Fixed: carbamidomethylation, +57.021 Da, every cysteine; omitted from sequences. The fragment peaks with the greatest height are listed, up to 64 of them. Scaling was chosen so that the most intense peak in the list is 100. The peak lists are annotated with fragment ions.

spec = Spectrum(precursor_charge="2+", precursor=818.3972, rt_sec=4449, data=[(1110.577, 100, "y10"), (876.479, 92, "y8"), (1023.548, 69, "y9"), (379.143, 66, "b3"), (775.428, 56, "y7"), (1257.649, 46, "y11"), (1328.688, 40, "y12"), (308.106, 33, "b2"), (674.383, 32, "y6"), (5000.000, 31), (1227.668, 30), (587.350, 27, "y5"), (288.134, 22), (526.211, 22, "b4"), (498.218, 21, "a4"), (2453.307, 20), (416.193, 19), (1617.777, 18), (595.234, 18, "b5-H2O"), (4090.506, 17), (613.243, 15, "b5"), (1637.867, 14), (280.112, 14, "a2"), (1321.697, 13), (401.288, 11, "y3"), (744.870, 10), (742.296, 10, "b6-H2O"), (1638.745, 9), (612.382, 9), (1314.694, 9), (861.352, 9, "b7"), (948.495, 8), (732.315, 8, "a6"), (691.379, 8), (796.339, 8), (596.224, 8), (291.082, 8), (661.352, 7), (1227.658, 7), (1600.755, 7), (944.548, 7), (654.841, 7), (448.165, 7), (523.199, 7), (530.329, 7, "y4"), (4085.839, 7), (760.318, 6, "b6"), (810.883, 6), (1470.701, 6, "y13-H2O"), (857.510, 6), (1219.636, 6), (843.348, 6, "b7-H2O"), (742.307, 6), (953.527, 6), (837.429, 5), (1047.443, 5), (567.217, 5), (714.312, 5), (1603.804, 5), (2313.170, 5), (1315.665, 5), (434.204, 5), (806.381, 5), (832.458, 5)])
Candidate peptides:
1. FCAFSFTTSGELIR (secure)
Modifications: only the fixed ones
Elemental formula: C74H110N18O22S
Error: +2.2 ppm
Explained intensity: 64%
Bonds covered: 10 of 13
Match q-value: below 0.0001
Precursor neutral mass: 1634.780 Da
Stretches of unproven order: F1-C2, L12-R14

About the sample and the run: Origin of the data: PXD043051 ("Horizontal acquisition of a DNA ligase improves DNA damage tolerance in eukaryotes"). Source organism: Adineta vaga. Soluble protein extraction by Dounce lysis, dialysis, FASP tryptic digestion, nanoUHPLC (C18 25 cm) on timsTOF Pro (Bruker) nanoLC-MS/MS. The sample: material: whole animal soluble protein extract. The protease here was trypsin. The instrument in this experiment was timsTOF Pro.